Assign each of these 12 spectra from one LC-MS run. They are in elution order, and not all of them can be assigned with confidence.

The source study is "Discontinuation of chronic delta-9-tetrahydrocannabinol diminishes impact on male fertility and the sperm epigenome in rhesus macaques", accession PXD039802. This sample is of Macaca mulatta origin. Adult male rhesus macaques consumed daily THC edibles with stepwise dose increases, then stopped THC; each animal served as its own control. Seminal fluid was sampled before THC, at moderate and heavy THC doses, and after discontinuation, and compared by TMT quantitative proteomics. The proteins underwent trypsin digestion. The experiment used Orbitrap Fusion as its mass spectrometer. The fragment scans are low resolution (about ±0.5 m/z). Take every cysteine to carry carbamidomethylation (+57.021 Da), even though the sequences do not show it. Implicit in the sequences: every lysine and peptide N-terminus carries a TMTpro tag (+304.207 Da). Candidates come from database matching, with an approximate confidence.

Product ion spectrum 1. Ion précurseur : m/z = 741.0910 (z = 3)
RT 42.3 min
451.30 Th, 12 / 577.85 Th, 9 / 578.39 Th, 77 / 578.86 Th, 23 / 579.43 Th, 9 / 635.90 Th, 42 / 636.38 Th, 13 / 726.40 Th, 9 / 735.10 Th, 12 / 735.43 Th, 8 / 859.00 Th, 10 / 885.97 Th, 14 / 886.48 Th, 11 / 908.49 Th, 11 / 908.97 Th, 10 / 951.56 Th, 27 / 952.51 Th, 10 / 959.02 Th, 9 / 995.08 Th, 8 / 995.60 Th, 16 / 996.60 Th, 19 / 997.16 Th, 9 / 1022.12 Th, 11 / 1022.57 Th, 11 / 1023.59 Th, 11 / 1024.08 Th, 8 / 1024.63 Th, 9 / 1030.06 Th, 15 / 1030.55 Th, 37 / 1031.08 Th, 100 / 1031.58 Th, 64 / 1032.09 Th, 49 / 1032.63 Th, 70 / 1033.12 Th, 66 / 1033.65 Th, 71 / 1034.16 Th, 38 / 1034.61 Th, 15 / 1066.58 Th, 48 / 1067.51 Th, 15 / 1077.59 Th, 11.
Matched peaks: 451.30 -> y1, 578.39 -> a3, 635.90 -> y6^2+, 735.43 -> parent-H2O^3+, 859.00 -> y10^2+, 885.97 -> b11^2+, 908.49 -> y11^2+, 951.56 -> b6, 952.51 -> b6 isotope, 1066.58 -> b7, 1067.51 -> b7 isotope
Suggested sequence: TVTTEDDSGQKK (confidence 90%)
Chemical formula: C76[13C]21H164N18[15N]6O33; Bond coverage: 5 of 11; Source protein: Monocarboxylate transporter 2 (SLC16A7, F7HT13)

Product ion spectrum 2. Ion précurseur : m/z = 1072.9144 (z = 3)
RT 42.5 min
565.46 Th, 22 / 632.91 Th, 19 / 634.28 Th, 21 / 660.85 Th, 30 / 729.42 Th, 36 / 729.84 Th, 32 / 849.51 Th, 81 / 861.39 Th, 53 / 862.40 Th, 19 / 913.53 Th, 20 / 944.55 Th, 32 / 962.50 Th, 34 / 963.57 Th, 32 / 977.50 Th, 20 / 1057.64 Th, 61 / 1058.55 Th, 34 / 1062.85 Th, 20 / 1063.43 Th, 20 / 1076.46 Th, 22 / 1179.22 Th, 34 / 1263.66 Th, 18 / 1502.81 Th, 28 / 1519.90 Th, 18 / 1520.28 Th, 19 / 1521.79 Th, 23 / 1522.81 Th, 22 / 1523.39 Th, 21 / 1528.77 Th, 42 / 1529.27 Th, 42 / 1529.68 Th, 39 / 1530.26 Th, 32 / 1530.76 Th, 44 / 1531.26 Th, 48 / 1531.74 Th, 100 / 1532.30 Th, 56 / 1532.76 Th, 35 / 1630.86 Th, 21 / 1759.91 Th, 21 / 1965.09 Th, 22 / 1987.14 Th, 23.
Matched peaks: 565.46 -> y2, 634.28 -> b3, 660.85 -> y6^2+, 729.42 -> y7^2+, 861.39 -> b5, 862.40 -> b5 isotope, 944.55 -> b6-H2O, 962.50 -> b6, 977.50 -> b15^2+, 1057.64 -> b7-H2O, 1058.55 -> b7-H2O isotope, 1062.85 -> y13-H2O^2+, 1263.66 -> y5, 1502.81 -> b11, 1630.86 -> b12, 1759.91 -> b13
Suggested sequence: SQNQVTIPSQDQEHGHKENK (confidence 90%)
Chemical formula: C118[13C]21H225N35[15N]6O45; Bond coverage: 9 of 19

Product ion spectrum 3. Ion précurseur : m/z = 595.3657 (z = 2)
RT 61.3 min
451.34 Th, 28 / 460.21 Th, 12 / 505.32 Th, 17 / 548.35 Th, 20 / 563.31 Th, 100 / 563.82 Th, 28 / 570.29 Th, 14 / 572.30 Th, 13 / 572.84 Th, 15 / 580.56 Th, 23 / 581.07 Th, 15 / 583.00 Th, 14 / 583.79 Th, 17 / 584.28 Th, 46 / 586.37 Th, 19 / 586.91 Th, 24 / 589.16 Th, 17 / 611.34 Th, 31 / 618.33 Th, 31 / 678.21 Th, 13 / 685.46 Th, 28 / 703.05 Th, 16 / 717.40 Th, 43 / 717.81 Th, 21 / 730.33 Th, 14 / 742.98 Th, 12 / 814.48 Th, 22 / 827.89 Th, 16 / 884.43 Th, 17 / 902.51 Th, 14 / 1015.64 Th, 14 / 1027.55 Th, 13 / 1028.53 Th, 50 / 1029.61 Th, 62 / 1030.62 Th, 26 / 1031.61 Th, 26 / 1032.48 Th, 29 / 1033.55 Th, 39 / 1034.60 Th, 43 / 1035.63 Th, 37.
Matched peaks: 505.32 -> b2, 572.30 -> y5, 586.37 -> parent-H2O^2+, 618.33 -> b3, 685.46 -> y6, 717.40 -> b4, 814.48 -> y7, 884.43 -> b6-H2O, 902.51 -> b6, 1015.64 -> b7
Suggested sequence: AELVGQLR (confidence 99%)
Chemical formula: C46[13C]7H93N13[15N]2O15; Bond coverage: 6 of 7

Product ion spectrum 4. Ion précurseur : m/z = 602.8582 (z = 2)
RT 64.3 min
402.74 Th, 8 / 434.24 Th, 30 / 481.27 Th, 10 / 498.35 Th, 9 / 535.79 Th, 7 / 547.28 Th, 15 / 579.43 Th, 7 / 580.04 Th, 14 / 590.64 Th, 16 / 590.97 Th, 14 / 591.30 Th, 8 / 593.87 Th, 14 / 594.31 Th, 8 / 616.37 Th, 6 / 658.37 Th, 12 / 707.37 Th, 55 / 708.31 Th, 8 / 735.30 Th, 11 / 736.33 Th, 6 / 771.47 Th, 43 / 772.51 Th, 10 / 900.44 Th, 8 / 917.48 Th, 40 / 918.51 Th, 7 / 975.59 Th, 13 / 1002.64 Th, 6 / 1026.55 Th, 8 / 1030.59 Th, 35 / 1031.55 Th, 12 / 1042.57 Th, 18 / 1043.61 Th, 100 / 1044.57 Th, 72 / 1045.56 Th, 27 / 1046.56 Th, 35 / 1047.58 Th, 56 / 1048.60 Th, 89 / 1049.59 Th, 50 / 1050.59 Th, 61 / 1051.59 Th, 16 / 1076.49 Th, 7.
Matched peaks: 434.24 -> b1, 481.27 -> y4-NH3, 498.35 -> y4, 547.28 -> b2, 593.87 -> parent-H2O^2+, 658.37 -> y5, 707.37 -> b3, 708.31 -> b3 isotope, 771.47 -> y6, 772.51 -> y6 isotope, 900.44 -> b5-NH3, 917.48 -> b5, 918.51 -> b5 isotope, 1002.64 -> a6, 1030.59 -> b6, 1031.55 -> b6 isotope
Suggested sequence: EICPLIR (confidence 99%)
Chemical formula: C47[13C]7H94N12[15N]2O14S; Bond coverage: 5 of 6

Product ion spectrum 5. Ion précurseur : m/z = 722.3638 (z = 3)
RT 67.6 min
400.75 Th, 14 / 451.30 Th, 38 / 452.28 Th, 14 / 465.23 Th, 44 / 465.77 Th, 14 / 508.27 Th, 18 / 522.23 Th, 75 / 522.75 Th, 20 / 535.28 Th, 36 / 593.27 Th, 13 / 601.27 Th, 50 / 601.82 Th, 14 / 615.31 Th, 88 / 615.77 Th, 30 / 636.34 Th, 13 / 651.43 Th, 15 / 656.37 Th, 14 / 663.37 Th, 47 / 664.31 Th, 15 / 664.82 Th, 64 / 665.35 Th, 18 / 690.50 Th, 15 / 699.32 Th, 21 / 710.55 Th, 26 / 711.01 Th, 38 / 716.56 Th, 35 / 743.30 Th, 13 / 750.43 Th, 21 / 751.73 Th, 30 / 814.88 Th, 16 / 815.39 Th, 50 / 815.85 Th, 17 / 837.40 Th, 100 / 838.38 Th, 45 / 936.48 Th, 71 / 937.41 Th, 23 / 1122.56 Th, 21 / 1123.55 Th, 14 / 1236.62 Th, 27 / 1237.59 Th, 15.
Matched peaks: 400.75 -> b5^2+, 465.23 -> b6^2+, 522.23 -> b7^2+, 615.31 -> b8^2+, 636.34 -> y5, 663.37 -> b4, 664.31 -> b4 isotope, 664.82 -> b9^2+, 699.32 -> b10-H2O^2+, 716.56 -> parent-H2O^3+, 750.43 -> y6, 751.73 -> y12^2+, 837.40 -> y7, 838.38 -> y7 isotope, 936.48 -> y8, 937.41 -> y8 isotope, 1122.56 -> y9, 1123.55 -> y9 isotope, 1236.62 -> y10, 1237.59 -> y10 isotope
Suggested sequence: GSVDHENWVSNYNALR (confidence 99%)
Chemical formula: C88[13C]7H142N26[15N]2O30; Bond coverage: 8 of 15

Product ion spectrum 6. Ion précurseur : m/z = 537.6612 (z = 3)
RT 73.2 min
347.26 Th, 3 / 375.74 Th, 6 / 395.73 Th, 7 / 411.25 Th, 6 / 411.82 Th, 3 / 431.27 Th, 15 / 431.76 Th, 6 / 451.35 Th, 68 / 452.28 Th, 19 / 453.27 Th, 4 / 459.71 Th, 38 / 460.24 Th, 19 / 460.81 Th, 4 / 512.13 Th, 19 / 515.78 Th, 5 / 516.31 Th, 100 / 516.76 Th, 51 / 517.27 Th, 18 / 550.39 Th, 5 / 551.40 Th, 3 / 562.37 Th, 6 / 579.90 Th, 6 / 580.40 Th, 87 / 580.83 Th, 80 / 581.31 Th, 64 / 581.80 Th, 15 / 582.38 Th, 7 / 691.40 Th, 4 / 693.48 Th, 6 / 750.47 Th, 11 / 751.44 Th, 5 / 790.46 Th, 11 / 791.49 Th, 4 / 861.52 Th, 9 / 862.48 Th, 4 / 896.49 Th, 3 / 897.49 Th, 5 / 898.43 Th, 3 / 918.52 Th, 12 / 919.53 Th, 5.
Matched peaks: 347.26 -> y3^2+, 375.74 -> y4^2+, 395.73 -> b5^2+, 411.25 -> y5^2+, 431.27 -> b2-H2O or b6^2+, 451.35 -> y1, 452.28 -> y1 isotope, 459.71 -> b7^2+, 516.31 -> b8^2+, 550.39 -> a3, 562.37 -> y2-H2O, 580.40 -> y2, 580.83 -> b9^2+, 691.40 -> b4, 693.48 -> y3, 750.47 -> y4, 751.44 -> y4 isotope, 790.46 -> b5, 791.49 -> b5 isotope, 861.52 -> b6, 862.48 -> b6 isotope, 918.52 -> b7, 919.53 -> b7 isotope
Suggested sequence: GSEIVAGLEK (confidence 99%)
Chemical formula: C59[13C]14H125N13[15N]4O22; Bond coverage: 6 of 9

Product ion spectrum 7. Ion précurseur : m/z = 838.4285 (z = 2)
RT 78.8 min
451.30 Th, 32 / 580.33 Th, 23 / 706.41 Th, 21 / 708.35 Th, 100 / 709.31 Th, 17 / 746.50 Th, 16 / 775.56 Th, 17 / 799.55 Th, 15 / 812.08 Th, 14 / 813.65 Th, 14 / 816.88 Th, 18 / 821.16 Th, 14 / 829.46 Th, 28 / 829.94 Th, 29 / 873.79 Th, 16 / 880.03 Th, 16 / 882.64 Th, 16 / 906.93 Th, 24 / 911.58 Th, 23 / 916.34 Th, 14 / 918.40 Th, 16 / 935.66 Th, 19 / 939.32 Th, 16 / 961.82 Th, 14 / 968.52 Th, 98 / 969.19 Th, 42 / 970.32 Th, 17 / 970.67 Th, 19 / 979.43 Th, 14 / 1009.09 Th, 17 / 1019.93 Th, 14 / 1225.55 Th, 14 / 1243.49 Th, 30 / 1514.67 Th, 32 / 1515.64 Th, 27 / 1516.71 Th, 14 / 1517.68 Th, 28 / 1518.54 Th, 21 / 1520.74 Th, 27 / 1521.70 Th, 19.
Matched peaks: 451.30 -> y3, 580.33 -> y4, 706.41 -> b3, 708.35 -> y5, 709.31 -> y5 isotope, 829.46 -> parent-H2O^2+, 968.52 -> b5, 1225.55 -> b7, 1243.49 -> y9
Suggested sequence: QCIFDQELYR (confidence 98%)
Chemical formula: C68[13C]7H115N17[15N]2O22S; Bond coverage: 5 of 9

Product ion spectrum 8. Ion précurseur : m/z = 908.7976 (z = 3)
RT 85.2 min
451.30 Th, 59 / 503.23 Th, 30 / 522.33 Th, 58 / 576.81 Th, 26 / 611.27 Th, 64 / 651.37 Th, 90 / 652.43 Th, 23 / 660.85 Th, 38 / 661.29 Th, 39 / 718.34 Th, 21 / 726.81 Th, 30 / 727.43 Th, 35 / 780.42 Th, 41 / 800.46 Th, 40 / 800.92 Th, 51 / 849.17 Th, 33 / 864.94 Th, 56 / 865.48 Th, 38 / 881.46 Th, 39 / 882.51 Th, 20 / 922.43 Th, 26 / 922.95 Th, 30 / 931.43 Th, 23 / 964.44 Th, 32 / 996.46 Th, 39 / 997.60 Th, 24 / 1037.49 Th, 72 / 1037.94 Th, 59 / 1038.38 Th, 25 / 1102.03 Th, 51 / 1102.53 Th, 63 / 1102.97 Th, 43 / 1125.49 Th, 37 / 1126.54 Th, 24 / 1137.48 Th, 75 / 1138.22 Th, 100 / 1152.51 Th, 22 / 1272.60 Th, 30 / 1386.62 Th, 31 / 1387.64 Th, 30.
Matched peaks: 451.30 -> y1, 503.23 -> b6^2+, 522.33 -> y2, 576.81 -> b7^2+, 651.37 -> y3, 652.43 -> y3 isotope, 726.81 -> b10^2+, 780.42 -> y4, 800.46 -> b11^2+, 864.94 -> b12^2+, 881.46 -> y5, 882.51 -> y5 isotope, 922.43 -> b13^2+, 996.46 -> y6, 997.60 -> y6 isotope, 1037.49 -> b15^2+, 1102.03 -> b16^2+, 1125.49 -> y7, 1126.54 -> y7 isotope, 1137.48 -> b17^2+, 1152.51 -> b7, 1272.60 -> y8, 1386.62 -> y9, 1387.64 -> y9 isotope
Suggested sequence: LYHSEAFSVNFEDTEEAK (confidence 99%)
Chemical formula: C110[13C]14H184N24[15N]4O40; Bond coverage: 11 of 17

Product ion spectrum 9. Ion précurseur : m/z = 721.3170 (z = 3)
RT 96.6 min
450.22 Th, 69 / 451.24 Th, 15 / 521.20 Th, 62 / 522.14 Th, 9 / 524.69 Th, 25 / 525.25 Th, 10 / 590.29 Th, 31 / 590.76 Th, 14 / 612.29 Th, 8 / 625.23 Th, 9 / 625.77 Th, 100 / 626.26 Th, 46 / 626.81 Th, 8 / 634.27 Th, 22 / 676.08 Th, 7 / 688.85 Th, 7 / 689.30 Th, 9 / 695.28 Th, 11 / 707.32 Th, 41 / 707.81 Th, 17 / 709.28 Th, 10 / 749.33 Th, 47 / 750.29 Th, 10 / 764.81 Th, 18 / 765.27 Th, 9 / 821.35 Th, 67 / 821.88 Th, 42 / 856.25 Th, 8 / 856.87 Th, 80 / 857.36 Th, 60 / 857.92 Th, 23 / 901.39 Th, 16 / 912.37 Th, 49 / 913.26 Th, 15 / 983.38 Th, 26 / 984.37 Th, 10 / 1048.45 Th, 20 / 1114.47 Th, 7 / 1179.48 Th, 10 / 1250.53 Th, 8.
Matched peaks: 450.22 -> y3, 451.24 -> y3 isotope, 521.20 -> y4, 522.14 -> y4 isotope, 524.69 -> b6^2+, 590.29 -> b7^2+, 612.29 -> b2, 625.77 -> b8^2+, 634.27 -> y5, 688.85 -> y11^2+, 707.32 -> b9^2+, 749.33 -> y6, 750.29 -> y6 isotope, 764.81 -> b10^2+, 821.35 -> b11^2+, 856.87 -> b12^2+, 901.39 -> b5, 912.37 -> y7, 913.26 -> y7 isotope, 983.38 -> y8, 984.37 -> y8 isotope, 1048.45 -> b6, 1114.47 -> y9, 1179.48 -> b7, 1250.53 -> b8
Suggested sequence: CFSSDFMAYDIACDR (confidence 99%)
Chemical formula: C86[13C]7H137N21[15N]2O30S3; Bond coverage: 10 of 14

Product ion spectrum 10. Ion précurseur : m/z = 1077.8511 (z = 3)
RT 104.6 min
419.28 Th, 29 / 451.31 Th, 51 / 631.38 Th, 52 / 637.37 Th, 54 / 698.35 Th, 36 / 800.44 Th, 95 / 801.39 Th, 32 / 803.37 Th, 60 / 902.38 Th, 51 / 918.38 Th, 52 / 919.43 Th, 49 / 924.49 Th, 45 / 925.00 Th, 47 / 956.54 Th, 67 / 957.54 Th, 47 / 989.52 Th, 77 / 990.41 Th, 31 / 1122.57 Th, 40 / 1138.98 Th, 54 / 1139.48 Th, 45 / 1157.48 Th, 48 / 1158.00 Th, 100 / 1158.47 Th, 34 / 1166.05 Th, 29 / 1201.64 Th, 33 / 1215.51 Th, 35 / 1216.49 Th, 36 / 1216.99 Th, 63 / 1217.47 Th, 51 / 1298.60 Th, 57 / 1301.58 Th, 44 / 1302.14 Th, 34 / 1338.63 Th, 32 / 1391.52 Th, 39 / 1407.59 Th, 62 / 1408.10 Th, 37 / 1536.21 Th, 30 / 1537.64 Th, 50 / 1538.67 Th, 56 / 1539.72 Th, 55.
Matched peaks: 419.28 -> b1, 451.31 -> y1, 631.38 -> b3, 637.37 -> y2, 800.44 -> y3, 801.39 -> y3 isotope, 803.37 -> b5, 902.38 -> b6, 956.54 -> y5, 957.54 -> y5 isotope, 989.52 -> b7, 990.41 -> b7 isotope, 1138.98 -> b17^2+, 1215.51 -> y17^2+, 1216.99 -> b19^2+, 1301.58 -> y19^2+, 1391.52 -> b21^2+, 1407.59 -> y21^2+, 1537.64 -> y10, 1538.67 -> y10 isotope
Suggested sequence: NPDGDVSPWCYVAEHEDGVYWK (confidence 90%)
Chemical formula: C134[13C]14H209N31[15N]4O44S; Bond coverage: 10 of 21

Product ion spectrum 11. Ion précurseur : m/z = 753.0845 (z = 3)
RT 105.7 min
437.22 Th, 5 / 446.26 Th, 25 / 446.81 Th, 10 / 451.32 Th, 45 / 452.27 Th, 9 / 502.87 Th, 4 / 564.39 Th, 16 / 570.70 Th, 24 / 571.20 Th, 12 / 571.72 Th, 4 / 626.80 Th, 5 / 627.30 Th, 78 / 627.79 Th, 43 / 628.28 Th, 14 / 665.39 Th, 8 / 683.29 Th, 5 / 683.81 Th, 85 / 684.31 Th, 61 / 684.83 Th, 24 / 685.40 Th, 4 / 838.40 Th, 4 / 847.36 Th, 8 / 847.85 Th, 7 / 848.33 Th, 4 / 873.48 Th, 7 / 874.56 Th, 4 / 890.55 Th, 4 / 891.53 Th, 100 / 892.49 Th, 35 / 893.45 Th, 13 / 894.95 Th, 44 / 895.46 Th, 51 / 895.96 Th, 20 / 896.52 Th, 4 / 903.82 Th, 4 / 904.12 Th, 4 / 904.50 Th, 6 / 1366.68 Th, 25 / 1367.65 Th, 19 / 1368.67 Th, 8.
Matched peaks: 446.26 -> y5^2+, 451.32 -> y1, 502.87 -> y6^2+, 564.39 -> y2, 570.70 -> b7^2+, 627.30 -> b8^2+, 665.39 -> y3, 683.81 -> b9^2+, 838.40 -> b12-H2O^2+, 847.36 -> b12^2+, 873.48 -> y5-H2O, 891.53 -> y5, 892.49 -> y5 isotope, 1366.68 -> b9, 1367.65 -> b9 isotope
Suggested sequence: M[Oxidation]EEVEAMLLPETLK (confidence 75%) / MEEVEAM[Oxidation]LLPETLK (confidence 15%)
These differ only in where the modification sits.

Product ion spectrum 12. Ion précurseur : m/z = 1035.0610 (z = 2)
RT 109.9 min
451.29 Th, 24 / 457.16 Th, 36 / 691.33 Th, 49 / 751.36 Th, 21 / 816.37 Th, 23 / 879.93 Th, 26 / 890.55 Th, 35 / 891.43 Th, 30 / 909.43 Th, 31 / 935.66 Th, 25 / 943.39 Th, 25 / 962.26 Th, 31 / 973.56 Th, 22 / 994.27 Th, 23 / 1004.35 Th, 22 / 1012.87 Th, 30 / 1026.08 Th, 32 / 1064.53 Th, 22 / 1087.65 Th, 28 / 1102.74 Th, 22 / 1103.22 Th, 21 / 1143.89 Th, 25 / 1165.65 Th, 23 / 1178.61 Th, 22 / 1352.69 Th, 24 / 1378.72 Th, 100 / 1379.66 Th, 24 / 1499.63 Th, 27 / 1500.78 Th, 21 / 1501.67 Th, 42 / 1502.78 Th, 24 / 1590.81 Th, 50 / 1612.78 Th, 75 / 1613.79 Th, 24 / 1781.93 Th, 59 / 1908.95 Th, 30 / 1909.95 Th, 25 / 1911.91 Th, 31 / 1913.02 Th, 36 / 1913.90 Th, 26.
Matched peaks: 451.29 -> a2, 691.33 -> b4, 909.43 -> y7, 1026.08 -> parent-H2O^2+, 1378.72 -> y12, 1379.66 -> y12 isotope, 1590.81 -> y14, 1781.93 -> b14
Suggested sequence: SSPDLTGVVTIYEDLR (confidence 90%)
Chemical formula: C85[13C]7H150N20[15N]2O31; Bond coverage: 4 of 15